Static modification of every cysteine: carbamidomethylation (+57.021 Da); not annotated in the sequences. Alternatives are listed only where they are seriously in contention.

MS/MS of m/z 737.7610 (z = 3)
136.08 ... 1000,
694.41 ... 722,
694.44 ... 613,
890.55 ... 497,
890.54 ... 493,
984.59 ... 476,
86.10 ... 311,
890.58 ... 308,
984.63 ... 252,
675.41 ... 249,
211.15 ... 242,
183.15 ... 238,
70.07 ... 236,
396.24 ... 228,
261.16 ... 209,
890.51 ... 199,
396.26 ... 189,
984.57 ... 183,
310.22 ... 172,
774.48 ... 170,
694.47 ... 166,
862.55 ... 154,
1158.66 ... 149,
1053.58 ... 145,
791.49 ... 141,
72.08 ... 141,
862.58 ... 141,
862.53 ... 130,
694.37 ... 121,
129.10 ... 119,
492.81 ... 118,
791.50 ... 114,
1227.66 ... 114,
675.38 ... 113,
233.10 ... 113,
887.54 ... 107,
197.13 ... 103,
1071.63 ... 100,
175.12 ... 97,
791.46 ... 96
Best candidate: RPVIIDPVYSSPLVTSLINK 99%
Modified residues: none; Formula: C102H171N25O29; Calculated monoisotopic mass: 2210.2675 Da; Share of listed intensity explained: 57%; Backbone bonds with an ion: 10 of 19; Protein's organism: Streptomyces globisporus; Observed mass: 2210.261 Da; Stretches of unproven order: R1-D6, T15-I18, N19-K20
Matched peaks: 261.16 y_2, 675.41 y_6, 774.48 y_7, 887.54 y_8, 984.59 y_9, 492.81 y_9²⁺, 1071.63 y_10, 1158.66 y_11, 694.41 b_6, 791.49 b_7, 396.24 b_7²⁺, 890.55 b_8, 1227.66 b_11, 862.55 a_8, 211.15 internal PL, 70.07 P immonium, 72.08 V immonium, 86.10 L/I immonium, 136.08 Y immonium

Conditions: The sample analysed here came from Streptomyces globisporus. Sample details: material: mycelium; setting: rhizosphere isolate of wild medicinal plants; medium: ISP-4 broth; time: 3 days growth; extract: intracellular proteins, tryptic digest. Enzyme used for proteolysis: trypsin. Mass spectrometer used: TripleTOF 5600.